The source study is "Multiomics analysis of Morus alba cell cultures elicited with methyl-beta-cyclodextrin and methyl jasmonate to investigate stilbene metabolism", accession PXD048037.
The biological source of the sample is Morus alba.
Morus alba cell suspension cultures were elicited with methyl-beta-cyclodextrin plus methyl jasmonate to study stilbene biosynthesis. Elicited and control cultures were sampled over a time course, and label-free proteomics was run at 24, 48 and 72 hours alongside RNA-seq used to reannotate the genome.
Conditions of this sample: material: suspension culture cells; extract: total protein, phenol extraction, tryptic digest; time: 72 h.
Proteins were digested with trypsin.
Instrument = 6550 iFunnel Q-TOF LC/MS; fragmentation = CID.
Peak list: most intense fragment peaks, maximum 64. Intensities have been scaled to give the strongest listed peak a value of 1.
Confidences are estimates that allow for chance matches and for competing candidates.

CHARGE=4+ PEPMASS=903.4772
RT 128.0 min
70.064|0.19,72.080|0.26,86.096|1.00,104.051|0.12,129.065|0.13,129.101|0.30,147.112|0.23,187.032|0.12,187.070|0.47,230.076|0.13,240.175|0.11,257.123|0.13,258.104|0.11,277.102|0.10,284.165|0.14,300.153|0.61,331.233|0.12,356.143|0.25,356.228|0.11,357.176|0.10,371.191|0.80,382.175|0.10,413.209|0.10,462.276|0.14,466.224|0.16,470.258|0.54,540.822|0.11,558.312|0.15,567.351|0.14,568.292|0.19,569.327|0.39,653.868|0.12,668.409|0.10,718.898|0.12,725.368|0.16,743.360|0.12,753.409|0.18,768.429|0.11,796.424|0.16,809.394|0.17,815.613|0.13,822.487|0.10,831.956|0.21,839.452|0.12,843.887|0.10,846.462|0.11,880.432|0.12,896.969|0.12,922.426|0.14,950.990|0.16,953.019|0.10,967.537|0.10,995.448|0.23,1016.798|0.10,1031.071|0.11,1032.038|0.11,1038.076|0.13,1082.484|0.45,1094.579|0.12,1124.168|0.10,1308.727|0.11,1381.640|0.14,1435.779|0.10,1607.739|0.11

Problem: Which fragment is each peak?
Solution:
147.112: y1 +K
331.233: y3 +AL
462.276: y4 +M
809.394: y7 +ESM
880.432: y8 +A
995.448: y9 +D
1082.484: y10 +S
187.070: b2 +DA
300.153: b3 +L
371.191: b4 +A
470.258: b5 +V
569.327: b6 +V
967.537: b10
1308.727: b13 +NQV
718.898: b14 2+ +K
831.956: b16 2+ +PE
953.019: b18 2+ +EI
1031.071: b20 2+ +VG
129.101: y1-H2O
129.065: int AG
257.123: int AGQ
356.143: int PEE
356.228: int QVK
70.064: imm(P)
72.080: imm(V)
86.096: imm(L/I)
104.051: imm(M)

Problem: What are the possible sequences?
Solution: DALAVVAEVVNQVKPEEIVGVAGQLSDAESMMALK
Reliability: firm
Close rivals: none